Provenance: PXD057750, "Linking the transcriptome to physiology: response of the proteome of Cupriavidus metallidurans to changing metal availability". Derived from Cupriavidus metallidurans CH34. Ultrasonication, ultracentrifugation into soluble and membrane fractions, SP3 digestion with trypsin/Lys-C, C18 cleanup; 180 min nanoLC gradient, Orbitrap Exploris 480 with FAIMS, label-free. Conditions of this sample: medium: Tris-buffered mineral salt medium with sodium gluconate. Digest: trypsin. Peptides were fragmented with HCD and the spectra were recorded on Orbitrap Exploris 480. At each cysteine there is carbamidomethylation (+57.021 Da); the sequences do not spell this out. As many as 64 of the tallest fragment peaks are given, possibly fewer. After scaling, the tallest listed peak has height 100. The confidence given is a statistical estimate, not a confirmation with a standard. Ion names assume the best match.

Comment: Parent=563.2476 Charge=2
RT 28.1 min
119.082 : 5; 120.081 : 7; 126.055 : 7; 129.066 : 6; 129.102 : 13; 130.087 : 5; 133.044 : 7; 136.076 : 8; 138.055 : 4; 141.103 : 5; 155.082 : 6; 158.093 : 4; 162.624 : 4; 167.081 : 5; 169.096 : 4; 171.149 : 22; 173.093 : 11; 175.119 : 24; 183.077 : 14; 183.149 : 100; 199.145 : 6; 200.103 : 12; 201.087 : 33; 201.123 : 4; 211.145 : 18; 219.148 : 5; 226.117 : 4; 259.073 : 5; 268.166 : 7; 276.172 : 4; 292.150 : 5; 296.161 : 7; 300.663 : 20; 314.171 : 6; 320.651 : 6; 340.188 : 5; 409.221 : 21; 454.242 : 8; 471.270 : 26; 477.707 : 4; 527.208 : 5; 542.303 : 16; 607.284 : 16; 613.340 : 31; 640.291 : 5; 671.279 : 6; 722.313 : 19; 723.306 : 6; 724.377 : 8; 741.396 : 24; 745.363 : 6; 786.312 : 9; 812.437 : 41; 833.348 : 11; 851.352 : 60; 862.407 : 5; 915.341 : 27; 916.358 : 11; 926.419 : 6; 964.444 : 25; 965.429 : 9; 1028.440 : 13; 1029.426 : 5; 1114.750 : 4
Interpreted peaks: {"Imm-Y": 136.076, "y1-NH3": 158.093, "y1": 175.119, "a2": 183.149, "b2": 211.145, "b3": 340.188, "y3": 409.221, "y5-CH4SO": 607.284, "y5": 671.279, "y6-CH4SO": 722.313, "y6": 786.312, "y7-CH4SO": 851.352, "y8-CH4SO": 964.444, "y8": 1028.440}
Peptide: PIEDM(+15.99)DAYR, probability 90%
Formula: C47H72N12O18S
Theoretical neutral mass: 1124.4808 Da
Precursor error: -0.2 ppm
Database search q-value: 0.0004
Organism: Cupriavidus metallidurans
Precursor neutral mass: 1124.481 Da